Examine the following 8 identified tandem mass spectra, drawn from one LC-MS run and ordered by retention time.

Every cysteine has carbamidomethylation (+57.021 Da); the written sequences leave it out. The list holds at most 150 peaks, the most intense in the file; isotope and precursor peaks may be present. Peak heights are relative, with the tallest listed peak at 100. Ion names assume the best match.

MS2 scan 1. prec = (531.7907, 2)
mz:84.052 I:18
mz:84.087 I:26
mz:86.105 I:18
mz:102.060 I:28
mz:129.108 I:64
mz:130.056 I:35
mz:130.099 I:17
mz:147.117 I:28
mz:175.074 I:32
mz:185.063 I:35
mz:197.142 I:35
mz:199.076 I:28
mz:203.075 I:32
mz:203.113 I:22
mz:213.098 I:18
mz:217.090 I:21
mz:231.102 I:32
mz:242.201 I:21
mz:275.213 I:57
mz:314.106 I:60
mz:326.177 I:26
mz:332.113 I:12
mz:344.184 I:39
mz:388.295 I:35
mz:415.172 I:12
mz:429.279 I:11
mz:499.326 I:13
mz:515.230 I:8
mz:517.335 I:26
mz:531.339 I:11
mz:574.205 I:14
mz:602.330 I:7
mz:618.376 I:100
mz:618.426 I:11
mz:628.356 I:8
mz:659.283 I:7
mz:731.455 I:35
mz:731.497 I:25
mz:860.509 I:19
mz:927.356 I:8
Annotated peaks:
m/z 618.376: y5
m/z 275.213: y2
m/z 344.184: internal EIT
m/z 388.295: y3
m/z 731.455: y6
m/z 175.074: a2
m/z 517.335: y4
m/z 860.509: y7
m/z 499.326: y4-H2O
m/z 332.113: b3
First choice: DSEITELKK
Est. probability: 99%
Calculated monoisotopic mass: 1061.5605 Da

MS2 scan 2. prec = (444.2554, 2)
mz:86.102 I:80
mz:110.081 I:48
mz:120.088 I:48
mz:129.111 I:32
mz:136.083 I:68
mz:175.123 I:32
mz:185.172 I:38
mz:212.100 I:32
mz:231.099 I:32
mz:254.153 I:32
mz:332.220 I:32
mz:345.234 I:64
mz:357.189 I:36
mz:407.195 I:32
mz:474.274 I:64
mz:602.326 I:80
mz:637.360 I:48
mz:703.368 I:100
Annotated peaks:
m/z 703.368: y6
m/z 602.326: y5
m/z 474.274: y4
First choice: ALTQELGR
Est. probability: 90%
Calculated monoisotopic mass: 886.4872 Da

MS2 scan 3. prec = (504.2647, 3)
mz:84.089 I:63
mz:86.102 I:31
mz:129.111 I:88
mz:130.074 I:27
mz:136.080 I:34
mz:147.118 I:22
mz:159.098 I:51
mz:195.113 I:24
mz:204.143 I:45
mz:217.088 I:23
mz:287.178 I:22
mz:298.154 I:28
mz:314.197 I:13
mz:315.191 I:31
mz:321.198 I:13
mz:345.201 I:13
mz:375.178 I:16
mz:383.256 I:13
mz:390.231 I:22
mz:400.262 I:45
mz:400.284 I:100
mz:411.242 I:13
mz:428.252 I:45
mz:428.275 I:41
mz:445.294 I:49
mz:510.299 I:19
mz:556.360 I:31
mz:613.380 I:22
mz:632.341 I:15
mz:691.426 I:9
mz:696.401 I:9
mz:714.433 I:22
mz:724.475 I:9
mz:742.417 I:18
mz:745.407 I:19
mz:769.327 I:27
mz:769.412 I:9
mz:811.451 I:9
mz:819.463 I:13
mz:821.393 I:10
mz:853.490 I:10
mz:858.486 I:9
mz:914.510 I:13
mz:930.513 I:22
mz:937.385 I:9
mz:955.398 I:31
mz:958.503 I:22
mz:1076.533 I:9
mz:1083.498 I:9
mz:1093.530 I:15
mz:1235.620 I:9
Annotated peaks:
m/z 556.360: b5
m/z 955.398: y8
m/z 298.154: b3-NH3
m/z 958.503: b9
m/z 287.178: a3
m/z 613.380: b6
m/z 742.417: b7
m/z 411.242: b4-NH3
m/z 811.451: b8-H2O
m/z 1083.498: y9
m/z 1235.620: y11-H2O
First choice: RTGIKGESEYWGK
Est. probability: 90%
Calculated monoisotopic mass: 1509.7576 Da

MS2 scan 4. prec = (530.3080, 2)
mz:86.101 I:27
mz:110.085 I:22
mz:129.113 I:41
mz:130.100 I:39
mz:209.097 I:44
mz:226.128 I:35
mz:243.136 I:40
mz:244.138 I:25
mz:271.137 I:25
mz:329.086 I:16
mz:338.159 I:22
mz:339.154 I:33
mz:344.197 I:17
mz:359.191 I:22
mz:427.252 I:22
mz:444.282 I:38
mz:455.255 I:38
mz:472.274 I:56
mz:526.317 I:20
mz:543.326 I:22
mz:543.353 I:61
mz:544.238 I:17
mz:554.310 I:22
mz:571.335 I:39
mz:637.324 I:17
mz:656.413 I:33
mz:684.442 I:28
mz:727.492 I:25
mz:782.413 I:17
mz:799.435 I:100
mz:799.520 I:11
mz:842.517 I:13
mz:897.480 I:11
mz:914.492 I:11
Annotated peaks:
m/z 799.435: b7
m/z 472.274: b4
m/z 129.113: a1
m/z 571.335: b5
m/z 359.191: b3
m/z 554.310: b5-NH3
m/z 782.413: b7-NH3
First choice: RMAIVLDNK
Est. probability: 85%
Other contenders: anything else - 15%
Calculated monoisotopic mass: 1058.5906 Da

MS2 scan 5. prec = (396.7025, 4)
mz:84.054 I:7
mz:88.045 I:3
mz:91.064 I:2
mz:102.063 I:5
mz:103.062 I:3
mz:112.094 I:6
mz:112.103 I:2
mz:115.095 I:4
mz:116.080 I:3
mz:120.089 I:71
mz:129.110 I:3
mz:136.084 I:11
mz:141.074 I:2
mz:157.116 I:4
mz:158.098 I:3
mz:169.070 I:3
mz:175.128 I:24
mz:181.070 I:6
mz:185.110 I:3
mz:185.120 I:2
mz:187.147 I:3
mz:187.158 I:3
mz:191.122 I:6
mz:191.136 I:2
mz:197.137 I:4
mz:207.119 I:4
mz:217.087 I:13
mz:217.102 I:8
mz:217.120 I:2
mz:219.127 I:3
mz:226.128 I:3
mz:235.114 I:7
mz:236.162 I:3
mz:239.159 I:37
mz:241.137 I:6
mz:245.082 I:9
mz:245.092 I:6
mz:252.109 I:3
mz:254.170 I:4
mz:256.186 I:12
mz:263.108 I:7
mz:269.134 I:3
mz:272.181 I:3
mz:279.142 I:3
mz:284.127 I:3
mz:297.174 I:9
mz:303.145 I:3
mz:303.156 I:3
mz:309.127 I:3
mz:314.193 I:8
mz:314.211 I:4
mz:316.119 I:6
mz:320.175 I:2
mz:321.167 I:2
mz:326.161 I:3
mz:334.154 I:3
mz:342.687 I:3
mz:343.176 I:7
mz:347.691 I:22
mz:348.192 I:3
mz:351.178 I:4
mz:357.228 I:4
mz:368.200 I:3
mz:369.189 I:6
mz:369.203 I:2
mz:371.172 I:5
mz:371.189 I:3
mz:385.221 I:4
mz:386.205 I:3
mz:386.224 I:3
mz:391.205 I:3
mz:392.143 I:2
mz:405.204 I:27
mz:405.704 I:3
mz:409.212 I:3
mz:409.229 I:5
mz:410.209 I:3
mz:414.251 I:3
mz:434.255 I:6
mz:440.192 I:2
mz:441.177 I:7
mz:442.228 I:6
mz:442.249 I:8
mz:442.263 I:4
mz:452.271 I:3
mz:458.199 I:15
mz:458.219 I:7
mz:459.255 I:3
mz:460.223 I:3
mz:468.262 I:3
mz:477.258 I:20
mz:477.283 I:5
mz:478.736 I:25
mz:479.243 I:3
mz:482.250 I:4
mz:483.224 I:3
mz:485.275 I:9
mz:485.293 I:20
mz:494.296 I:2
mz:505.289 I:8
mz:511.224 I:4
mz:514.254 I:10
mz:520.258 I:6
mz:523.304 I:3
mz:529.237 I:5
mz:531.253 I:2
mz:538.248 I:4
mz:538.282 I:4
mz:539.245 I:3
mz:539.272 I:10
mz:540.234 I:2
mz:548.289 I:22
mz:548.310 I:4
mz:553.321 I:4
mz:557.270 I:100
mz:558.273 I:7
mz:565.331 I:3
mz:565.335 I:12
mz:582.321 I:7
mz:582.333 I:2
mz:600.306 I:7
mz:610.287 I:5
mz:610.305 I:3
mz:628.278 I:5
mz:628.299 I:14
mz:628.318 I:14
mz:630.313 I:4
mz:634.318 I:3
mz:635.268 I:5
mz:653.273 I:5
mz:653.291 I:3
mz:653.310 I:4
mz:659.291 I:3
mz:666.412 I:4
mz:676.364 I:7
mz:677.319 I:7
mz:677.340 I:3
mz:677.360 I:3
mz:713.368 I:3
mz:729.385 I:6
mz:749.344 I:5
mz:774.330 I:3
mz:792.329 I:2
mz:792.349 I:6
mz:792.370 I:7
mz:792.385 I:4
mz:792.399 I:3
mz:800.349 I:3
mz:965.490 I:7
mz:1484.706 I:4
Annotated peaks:
m/z 557.270: b5
m/z 405.204: y6++
m/z 478.736: y7++
m/z 347.691: y5++
m/z 548.289: y4-NH3
m/z 477.258: y3-NH3
m/z 628.299: b6
m/z 539.272: b5-H2O
m/z 514.254: y8++
m/z 442.249: b4
m/z 314.193: y2-NH3
m/z 676.364: y5-H2O
m/z 558.273: b5 M+1
m/z 792.370: y6-NH3
m/z 343.176: y8+++
m/z 520.258: internal EAYR
m/z 316.119: internal DEA
m/z 610.287: b6-H2O
m/z 385.221: b3
m/z 357.228: a3
m/z 1484.706: y12
m/z 405.704: y6++ M+1
m/z 565.331: y4
m/z 677.340: y5-NH3
m/z 279.142: b5++
m/z 414.251: a4
m/z 368.200: b3-NH3
m/z 348.192: y5++ M+1
m/z 494.296: y3
First choice: VREGDAFDEAYRR
Est. probability: 99%
Calculated monoisotopic mass: 1582.7488 Da

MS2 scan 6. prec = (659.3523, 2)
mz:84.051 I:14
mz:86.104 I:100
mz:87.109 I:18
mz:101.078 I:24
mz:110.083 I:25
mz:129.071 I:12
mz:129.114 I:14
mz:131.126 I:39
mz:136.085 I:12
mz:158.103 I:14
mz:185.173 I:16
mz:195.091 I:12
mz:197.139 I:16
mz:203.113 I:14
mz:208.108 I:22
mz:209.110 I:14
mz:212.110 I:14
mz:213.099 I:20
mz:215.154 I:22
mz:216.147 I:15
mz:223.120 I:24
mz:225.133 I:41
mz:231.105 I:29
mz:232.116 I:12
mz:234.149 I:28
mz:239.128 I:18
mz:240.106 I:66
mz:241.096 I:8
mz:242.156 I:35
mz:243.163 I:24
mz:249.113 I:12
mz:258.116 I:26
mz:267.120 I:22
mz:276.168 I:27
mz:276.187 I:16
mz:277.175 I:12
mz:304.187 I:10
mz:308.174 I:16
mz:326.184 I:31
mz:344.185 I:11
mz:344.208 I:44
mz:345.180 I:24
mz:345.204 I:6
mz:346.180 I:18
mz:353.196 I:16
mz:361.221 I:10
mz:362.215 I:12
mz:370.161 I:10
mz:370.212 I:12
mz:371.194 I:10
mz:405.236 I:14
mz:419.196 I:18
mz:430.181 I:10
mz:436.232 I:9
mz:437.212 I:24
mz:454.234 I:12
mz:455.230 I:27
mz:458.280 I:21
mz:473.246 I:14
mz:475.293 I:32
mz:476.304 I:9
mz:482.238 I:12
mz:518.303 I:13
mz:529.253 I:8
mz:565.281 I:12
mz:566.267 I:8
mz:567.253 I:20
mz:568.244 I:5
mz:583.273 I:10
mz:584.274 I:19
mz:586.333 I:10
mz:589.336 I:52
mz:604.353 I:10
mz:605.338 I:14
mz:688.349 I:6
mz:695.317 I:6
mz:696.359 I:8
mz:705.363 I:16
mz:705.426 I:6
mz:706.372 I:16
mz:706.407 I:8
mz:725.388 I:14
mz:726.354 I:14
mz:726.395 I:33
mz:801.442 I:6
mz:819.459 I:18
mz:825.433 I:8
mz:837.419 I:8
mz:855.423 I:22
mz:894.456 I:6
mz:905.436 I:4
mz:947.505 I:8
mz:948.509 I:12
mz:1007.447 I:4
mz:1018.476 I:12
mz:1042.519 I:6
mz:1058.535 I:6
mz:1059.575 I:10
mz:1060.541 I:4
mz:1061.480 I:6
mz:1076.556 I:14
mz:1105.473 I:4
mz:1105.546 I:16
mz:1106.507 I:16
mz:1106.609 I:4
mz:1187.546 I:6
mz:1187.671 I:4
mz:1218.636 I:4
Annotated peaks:
m/z 589.336: y5
m/z 726.395: y6
m/z 276.168: y2
m/z 855.423: y7
m/z 1105.546: y9
m/z 129.114: imm(R)
m/z 518.303: y4
m/z 1018.476: y8
m/z 837.419: y7-H2O
m/z 1042.519: b9
m/z 1218.636: y10
First choice: VLSYEHAIETR
Est. probability: 90%
Calculated monoisotopic mass: 1316.6725 Da

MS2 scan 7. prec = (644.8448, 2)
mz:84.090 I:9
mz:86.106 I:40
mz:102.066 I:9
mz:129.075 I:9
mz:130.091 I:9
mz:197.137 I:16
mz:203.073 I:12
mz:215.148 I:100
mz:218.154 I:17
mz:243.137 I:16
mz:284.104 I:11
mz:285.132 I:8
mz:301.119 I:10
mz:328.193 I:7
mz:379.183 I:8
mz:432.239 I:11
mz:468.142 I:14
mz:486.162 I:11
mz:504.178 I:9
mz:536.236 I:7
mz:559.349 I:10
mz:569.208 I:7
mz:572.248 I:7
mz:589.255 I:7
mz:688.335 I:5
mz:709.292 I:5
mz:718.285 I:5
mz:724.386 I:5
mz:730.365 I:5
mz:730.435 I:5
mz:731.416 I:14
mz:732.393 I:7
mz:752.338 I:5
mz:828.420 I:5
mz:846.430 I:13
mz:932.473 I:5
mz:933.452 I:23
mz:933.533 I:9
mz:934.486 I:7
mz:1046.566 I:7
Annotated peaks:
m/z 218.154: y2
m/z 243.137: b2
m/z 846.430: y8
m/z 732.393: y7
m/z 1046.566: y10
m/z 828.420: y8-H2O
First choice: IESLNQAVSEAK
Est. probability: 90%
Calculated monoisotopic mass: 1287.6670 Da

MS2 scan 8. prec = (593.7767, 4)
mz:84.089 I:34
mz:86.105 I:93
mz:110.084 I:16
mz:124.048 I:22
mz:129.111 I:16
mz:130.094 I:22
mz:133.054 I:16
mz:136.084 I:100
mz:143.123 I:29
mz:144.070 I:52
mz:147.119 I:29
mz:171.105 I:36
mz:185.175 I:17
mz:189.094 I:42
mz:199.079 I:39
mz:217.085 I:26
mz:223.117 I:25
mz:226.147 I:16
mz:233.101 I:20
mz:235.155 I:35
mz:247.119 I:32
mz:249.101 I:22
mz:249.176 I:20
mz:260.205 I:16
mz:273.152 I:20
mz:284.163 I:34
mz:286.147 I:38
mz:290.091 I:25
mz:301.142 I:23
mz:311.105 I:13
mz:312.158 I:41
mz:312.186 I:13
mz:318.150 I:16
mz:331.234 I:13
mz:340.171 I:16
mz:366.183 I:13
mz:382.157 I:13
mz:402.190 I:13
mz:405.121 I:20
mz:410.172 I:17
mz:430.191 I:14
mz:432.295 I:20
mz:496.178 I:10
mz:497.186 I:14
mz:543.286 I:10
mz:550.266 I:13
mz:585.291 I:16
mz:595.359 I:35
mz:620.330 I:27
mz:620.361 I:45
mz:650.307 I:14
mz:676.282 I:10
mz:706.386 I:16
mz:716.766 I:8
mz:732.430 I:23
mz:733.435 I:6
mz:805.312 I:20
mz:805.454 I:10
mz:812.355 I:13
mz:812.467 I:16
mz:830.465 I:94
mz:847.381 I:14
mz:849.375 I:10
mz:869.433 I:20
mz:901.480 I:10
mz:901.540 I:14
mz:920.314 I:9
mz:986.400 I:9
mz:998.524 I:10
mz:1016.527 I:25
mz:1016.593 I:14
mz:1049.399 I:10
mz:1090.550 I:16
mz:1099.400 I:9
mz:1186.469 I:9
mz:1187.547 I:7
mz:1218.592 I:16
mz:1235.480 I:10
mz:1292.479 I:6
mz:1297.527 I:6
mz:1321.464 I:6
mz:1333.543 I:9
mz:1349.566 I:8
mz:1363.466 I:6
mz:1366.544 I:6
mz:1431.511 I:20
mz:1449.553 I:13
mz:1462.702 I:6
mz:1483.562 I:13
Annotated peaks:
m/z 312.158: b3-H2O
m/z 217.085: b2
m/z 1218.592: y10
m/z 847.381: y14++
m/z 331.234: y3
m/z 1462.702: y12
First choice: DTIVYSACEDKNDEHYTALK
Est. probability: 90%
Calculated monoisotopic mass: 2371.0638 Da

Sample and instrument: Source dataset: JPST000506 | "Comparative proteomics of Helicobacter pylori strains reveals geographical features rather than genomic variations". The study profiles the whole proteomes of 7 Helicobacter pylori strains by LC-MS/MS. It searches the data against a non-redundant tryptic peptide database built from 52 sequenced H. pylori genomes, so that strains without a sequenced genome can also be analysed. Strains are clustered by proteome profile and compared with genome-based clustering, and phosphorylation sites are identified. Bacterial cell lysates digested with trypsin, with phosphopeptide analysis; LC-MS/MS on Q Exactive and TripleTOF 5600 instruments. Experimental condition: organism: Helicobacter pylori. Proteolysis was carried out with trypsin.